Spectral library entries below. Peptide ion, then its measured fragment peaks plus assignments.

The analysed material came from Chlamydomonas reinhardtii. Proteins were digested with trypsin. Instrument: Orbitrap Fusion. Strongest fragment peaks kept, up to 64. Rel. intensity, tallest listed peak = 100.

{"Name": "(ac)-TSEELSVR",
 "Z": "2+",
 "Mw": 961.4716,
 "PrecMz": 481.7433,
 "peakList": [[129.1021, 33.3], [136.0756, 19.4], [147.1127, 20.0], [169.0606, 23.6], [175.1188, 36.8, "y1"], [178.9733, 22.0], [209.3565, 20.1], [215.1383, 19.6], [217.0817, 50.5], [219.3670, 19.7], [242.0777, 20.7], [285.3528, 18.8], [292.2577, 21.4], [303.4498, 18.7], [340.2162, 20.2], [340.3140, 19.3], [346.1248, 24.0, "int. SEE"], [361.2191, 54.4, "y3"], [364.8235, 22.9], [368.3710, 20.1], [379.3948, 19.6], [403.2292, 30.2], [407.2035, 22.6], [418.3816, 18.3], [419.8026, 23.1], [422.2389, 25.6], [437.2974, 19.6], [442.7258, 24.5], [448.1763, 18.3], [449.6479, 19.3], [450.4159, 18.3], [451.2251, 21.3], [471.7785, 23.6], [474.3030, 69.3, "y4"], [486.0004, 19.3], [496.7450, 19.2], [520.2760, 25.0], [536.1688, 21.1], [543.7260, 18.9], [546.6746, 21.0], [562.9966, 23.0], [568.6983, 18.4], [590.0228, 20.7], [603.3456, 100.0, "y5"], [603.5109, 24.8], [628.1390, 23.7], [629.9533, 19.0], [632.7343, 20.8], [640.4614, 22.4], [649.2296, 19.4], [662.1331, 20.4], [683.6114, 23.5], [686.8315, 19.5], [723.9818, 20.1], [732.3875, 37.7, "y6"], [802.8725, 18.5], [819.4206, 56.2, "y7"], [825.3513, 21.5], [870.3653, 20.1], [904.1984, 19.5], [923.4122, 18.8], [931.3914, 19.1], [943.8497, 19.1], [963.6593, 18.4]]}
Posterior probability: 0.99